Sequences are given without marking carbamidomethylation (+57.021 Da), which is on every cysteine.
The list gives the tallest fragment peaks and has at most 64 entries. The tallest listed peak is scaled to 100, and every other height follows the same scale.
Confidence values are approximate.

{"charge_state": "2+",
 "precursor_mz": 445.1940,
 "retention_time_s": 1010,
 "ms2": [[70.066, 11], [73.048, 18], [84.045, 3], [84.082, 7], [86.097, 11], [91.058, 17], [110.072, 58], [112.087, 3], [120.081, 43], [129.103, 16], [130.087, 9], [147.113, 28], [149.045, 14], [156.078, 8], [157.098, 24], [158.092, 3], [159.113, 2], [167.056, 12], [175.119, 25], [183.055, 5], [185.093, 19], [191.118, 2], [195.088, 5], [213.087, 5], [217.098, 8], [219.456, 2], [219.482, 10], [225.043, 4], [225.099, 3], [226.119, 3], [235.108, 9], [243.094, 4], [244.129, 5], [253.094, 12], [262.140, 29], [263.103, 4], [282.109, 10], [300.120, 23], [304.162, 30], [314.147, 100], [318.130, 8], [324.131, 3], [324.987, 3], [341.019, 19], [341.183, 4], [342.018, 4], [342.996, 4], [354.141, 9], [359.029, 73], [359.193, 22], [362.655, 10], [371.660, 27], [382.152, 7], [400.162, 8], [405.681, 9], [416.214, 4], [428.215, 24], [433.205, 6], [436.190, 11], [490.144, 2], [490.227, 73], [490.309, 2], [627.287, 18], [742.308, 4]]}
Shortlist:
* FDHGEER (99%)
Calculated monoisotopic mass: 888.3726 Da
Precursor error: +1.0 ppm
Matched intensity: 49%
Backbone bonds with an ion: 6 of 6
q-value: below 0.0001
Source protein: Large ribosomal subunit protein uL1m (mRpL1, Q9VHT5)
Residues: 152-158
Species: Drosophila melanogaster
Residues whose order the peaks leave open: none
Peaks accounted for:
175.119	y_1
304.162	y_2
433.205	y_3
490.227	y_4
627.287	y_5
314.147	y_5^2
742.308	y_6
371.660	y_6^2
263.103	b_2
400.162	b_3
158.092	y_1-NH3
362.655	y_6-H2O^2
382.152	b_3-H2O
235.108	a_2
436.190	parent-H2O^2
195.088	int HG
225.099	int DH-CO
253.094	int DH
324.131	int HGE
84.045	Imm-E-H2O
110.072	Imm-H
112.087	Imm-R-NH3
120.081	Imm-F

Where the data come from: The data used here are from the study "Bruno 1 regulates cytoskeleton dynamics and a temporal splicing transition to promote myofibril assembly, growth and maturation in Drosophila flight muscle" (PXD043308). The sample was sourced from Drosophila melanogaster. The sample: material: flight muscle. Proteolytic enzyme: trypsin. Instrument and fragmentation method: Q Exactive HF, HCD.